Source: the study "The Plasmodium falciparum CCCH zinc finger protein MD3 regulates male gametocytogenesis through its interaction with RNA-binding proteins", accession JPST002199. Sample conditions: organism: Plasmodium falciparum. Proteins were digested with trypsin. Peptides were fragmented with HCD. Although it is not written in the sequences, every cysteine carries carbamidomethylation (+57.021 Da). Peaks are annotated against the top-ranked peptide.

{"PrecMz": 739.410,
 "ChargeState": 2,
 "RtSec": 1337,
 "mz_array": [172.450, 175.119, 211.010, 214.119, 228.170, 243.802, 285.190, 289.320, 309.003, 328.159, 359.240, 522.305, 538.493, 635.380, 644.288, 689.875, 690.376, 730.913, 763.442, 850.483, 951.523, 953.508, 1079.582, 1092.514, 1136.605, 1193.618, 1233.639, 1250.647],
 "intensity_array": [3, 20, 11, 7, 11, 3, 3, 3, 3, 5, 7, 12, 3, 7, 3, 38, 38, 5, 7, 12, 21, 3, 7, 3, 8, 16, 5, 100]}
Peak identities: 1250.647 y12; 690.376 y13^2 isotope; 689.875 y13^2; 951.523 y8; 175.119 y1; 1193.618 y11; 850.483 y7; 522.305 y4; 228.170 b2; 1136.605 y10; 1079.582 y9; 763.442 y6; 359.240 y3; 635.380 y5; 285.190 b3
Proposed sequence: VKGGGQTSQIYAIR
Confidence in the match: 99%
Modifications: none | Intensity explained: 84% | Bond coverage: 12 of 13 | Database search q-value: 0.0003 | Precursor neutral mass: 1476.805 Da